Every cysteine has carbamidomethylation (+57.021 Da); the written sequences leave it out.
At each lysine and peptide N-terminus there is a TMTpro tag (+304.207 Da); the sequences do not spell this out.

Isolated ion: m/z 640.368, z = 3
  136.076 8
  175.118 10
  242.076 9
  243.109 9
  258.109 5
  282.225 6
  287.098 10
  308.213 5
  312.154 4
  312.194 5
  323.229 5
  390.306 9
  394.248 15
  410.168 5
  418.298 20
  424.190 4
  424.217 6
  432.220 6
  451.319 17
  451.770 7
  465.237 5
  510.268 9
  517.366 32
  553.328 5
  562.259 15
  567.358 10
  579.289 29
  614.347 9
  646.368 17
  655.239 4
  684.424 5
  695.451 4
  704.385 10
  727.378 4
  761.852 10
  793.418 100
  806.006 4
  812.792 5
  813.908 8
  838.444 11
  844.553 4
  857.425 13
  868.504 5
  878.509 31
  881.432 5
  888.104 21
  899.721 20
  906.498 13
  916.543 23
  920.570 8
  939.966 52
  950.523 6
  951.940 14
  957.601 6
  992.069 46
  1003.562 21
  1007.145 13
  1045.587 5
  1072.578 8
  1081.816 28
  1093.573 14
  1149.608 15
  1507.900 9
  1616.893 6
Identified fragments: y1 +R = 175.118; y3 +QE = 432.220; y4 +F = 579.289; y6 +TI = 793.418; y7 +I = 906.498; y8 +P = 1003.562; b1 +L = 418.298; b2 +V = 517.366; b6 = 916.543; y4-NH3 = 562.259; a1 = 390.306; N(deam)GN internal = 287.098; PIT internal = 312.194
Candidate sequences: {"LVIN(deam)GNPITIFQER": 0.85, "LVINGN(deam)PITIFQER": 0.10}
Same sequence; the site is what is uncertain.
Molecular formula: C81[13C]7H144N20[15N]2O25
Matched intensity: 35%
Species: Homo sapiens

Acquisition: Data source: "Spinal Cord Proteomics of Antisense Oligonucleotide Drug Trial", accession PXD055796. The biological source of the sample is Homo sapiens. Post-mortem spinal cord tissue from C9orf72 ALS patients treated with the antisense oligonucleotide BIIB078, untreated C9orf72 ALS cases and controls was profiled by global proteomics to assess target engagement and proteome changes. Samples were TMT-multiplexed in two batches, each fractionated offline by high-pH reversed-phase chromatography. Proteolysis was carried out with trypsin. Note that the data were acquired on Orbitrap Astral with HCD fragmentation.